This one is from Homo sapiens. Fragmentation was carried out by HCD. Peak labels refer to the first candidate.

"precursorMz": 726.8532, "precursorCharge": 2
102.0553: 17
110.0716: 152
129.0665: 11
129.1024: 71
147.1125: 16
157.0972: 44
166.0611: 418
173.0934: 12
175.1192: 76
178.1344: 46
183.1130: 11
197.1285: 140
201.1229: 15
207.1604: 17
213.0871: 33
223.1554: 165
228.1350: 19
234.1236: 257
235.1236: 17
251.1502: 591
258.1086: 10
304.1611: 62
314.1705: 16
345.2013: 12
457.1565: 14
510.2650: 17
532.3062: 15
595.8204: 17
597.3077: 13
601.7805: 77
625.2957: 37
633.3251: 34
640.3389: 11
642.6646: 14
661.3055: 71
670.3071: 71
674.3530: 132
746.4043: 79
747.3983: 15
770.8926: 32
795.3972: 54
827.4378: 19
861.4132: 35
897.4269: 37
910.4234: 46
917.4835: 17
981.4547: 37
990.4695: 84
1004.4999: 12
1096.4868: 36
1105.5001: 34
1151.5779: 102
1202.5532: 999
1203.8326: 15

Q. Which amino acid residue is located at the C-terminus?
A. Arginine [R].

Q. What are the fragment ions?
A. 175.12 is y1 +R, 304.16 is y2 +E, 633.33 is y5 +SLE, 746.40 is y6 +I, 990.47 is y8 +ED, 1105.50 is y9 +D, 1202.55 is y10 +P, 601.78 is y10 2+, 670.31 is y11 2+ +H, 251.15 is b2 +IH, 661.31 is y11-H2O 2+, 223.16 is a2, 183.11 is int. IS-H2O, 201.12 is int. IS, 213.09 is int. PD, 457.16 is int. PDED, 102.06 is imm(E), 110.07 is imm(H)

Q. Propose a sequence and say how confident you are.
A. IHPDEDISLEER, probability 0.99